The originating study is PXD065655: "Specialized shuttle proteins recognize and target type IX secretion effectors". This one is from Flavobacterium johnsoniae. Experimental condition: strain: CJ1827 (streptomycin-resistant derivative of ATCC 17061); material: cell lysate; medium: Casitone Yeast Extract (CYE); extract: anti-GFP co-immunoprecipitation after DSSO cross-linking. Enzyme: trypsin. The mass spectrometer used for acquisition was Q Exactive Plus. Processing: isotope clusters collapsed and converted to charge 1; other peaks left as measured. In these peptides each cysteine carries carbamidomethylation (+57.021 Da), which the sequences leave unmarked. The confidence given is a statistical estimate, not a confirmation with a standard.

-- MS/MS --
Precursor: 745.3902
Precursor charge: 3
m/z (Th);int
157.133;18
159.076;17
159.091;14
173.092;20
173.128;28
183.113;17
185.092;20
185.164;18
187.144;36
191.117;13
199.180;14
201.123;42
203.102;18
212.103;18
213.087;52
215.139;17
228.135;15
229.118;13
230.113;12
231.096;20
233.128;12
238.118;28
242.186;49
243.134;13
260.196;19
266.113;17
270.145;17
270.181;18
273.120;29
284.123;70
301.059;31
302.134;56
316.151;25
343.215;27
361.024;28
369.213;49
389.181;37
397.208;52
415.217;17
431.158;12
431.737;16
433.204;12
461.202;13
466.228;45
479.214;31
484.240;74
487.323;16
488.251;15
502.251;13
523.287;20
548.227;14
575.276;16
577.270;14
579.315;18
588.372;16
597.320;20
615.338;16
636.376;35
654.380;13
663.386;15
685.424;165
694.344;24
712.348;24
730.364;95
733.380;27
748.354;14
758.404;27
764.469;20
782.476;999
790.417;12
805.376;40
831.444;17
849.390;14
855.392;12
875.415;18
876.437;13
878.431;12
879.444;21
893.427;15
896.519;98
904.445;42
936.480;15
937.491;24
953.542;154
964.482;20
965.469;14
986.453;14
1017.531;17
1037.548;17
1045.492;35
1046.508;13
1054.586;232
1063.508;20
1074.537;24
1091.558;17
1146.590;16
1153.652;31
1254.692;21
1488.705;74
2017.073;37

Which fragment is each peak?
782.476: y8 | 1054.586: y11 | 685.424: y7 | 953.542: y10 | 896.519: y9 | 730.364: b7 | 484.240: b5-H2O | 284.123: b3-H2O | 302.134: b3 | 397.208: b4-H2O | 213.087: b2-H2O | 242.186: y2-H2O | 201.123: internal LS | 187.144: y3++ | 479.214: internal SLDY | 1153.652: y12 | 273.120: internal TGN | 173.128: internal LS-CO | 343.215: y7++ | 316.151: internal SLD | 712.348: b7-H2O | 1254.692: y13 | 523.287: internal PPTGGL | 597.320: b6-H2O | 764.469: y8-H2O | 231.096: b2 | 1063.508: b10-H2O | 173.092: internal TA | 260.196: y2 | 203.102: a2 | 875.415: b8-H2O | 212.103: internal NP | 183.113: internal LS-H2O | 159.076: internal TG | 415.217: b4 | 1037.548: y11-NH3 | 615.338: b6 | 588.372: y6 | 487.323: y5 | 893.427: b8 | 228.135: internal GGL | 229.118: internal LD | 502.251: b5

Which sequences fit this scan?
{"ETALSLDYSTVTGNPPTGGLLK": "confident"}

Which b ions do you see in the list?
b2, b3, b4, b5, b6, b7 and b8.

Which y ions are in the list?
y2, y3, y5, y6, y7, y8, y9, y10, y11, y12 and y13.

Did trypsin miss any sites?
There are none.